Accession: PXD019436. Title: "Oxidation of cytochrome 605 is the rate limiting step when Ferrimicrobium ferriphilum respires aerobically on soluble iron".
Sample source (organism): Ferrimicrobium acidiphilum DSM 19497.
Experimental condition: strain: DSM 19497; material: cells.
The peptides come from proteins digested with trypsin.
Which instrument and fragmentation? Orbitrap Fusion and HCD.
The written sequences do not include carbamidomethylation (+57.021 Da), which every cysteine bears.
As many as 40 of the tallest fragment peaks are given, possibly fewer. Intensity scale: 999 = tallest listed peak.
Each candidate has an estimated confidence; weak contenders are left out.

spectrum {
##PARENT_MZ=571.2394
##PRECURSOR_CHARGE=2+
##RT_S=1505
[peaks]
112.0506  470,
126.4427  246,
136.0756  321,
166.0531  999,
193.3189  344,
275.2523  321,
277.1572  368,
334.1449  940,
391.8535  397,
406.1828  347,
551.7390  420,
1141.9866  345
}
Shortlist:
1) LYEETGDPAM(+15.99), 65%
Labelled peaks: imm Y = 136.0756, y1 = 166.0531, b2 = 277.1572, y3 = 334.1449